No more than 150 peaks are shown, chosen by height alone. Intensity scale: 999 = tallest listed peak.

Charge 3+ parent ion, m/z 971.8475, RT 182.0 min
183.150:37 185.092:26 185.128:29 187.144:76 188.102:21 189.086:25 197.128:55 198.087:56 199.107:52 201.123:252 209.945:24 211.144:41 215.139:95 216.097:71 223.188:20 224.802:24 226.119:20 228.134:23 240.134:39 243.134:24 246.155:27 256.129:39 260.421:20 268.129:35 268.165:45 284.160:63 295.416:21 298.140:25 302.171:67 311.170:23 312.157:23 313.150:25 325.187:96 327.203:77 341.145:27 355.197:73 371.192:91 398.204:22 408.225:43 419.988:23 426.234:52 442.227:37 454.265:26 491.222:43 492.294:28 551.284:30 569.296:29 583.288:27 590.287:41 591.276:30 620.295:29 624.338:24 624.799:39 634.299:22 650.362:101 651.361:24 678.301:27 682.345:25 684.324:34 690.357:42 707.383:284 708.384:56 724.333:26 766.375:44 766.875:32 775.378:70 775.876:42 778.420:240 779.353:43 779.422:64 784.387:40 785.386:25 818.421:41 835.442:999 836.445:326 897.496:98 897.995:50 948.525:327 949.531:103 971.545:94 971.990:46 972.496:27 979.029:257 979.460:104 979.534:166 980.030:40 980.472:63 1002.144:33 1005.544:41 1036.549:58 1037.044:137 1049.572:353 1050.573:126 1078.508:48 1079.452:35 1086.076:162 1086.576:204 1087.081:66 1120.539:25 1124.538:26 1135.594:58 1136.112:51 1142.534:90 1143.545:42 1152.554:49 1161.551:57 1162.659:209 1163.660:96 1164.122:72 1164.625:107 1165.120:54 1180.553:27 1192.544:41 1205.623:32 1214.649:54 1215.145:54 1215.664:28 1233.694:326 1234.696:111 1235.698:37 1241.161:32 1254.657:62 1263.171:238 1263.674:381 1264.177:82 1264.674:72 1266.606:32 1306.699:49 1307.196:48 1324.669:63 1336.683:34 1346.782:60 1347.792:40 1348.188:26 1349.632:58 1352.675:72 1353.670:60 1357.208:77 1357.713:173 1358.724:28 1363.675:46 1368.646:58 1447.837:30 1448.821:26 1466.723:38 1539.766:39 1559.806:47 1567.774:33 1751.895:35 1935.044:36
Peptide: TVTSPTGVVDYPINTIALTLGAGGTFVAR and a sodium ion in place of a proton (+21.982 Da), position not fixed by the fragments - fairly high
Peak assignments:
- 835.442: y9
- 1263.674: y25++ 13C
- 1049.572: y11
- 948.525: y10
- 836.445: y9 13C
- 1233.694: y13
- 707.383: y7
- 201.123: b2
- 778.420: y8
- 1263.171: y25++
- 1162.659: y12
- 1086.576: y21++ 13C
- 1357.713: y27++ 13C
- 1086.076: y21++
- 1037.044: y20++ 13C
- 1050.573: y11 13C
- 1234.696: y13 13C
- 1164.625: y23++ 13C
- 979.460: b10
- 949.531: y10 13C
- 650.362: y6
- 325.187: int(PIN)
- 1163.660: y12 13C
- 215.139: int(TI)
- 371.192: b4-H2O
- 1142.534: b11
- 1264.177: y25++ 13C2
- 1357.208: y27++
- 187.144: int(TI-CO)
- 355.197: int(PTGV)
- 1264.674: y25++ 13C3
- 1164.122: y23++
- 1352.675: b13
- 216.097: int(NT)
- 302.171: b3
- 1087.081: y21++ 13C2
- 779.422: y8 13C
- 284.160: b3-H2O
- 1324.669: a13
- 980.472: b10 13C
- 1254.657: y25-NH3++
- 1346.782: y14
- 1353.670: b13 13C
- 1036.549: y20++
- 198.087: int(NT-H2O)
- 708.384: y7 13C
- 197.128: int(TI-H2O)
- 1214.649: y24++
- 1215.145: y24++ 13C
- 1165.120: y23++ 13C2
- 199.107: int(PT)
- 426.234: int(PINT)
- 1306.699: y26++
- 1307.196: y26++ 13C
- 1143.545: b11 13C
- 690.357: y7-NH3
- 211.144: int(PI)
- 818.421: y9-NH3
- 1347.792: y14 13C
- 1539.766: a15
- 256.129: int(PTG)
- 1466.723: b14
- 1235.698: y13 13C2
- 183.150: int(PI-CO)
- 1935.044: y19
- 1751.895: b17
- 1567.774: b15
- 591.276: int(PTGVVD(na))
- 1447.837: y15
- 569.296: b6-H2O
- 185.128: int(IA)
- 492.294: y4
- 246.155: y2
- 1124.538: b11-H2O
- 454.265: int(PTGVV)
- 185.092: int(SP)
- 189.086: int(TS)
- 651.361: y6 13C
- 228.134: int(IN)
- 188.102: int(NT-CO)

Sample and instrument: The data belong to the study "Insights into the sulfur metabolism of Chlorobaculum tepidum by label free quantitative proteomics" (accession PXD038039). The analysed material came from Chlorobaculum tepidum TLS. Conditions of this sample: material: whole cell lysate; time: 20 hours post incubation. The peptides result from digestion with trypsin. Fragmentation was done with HCD.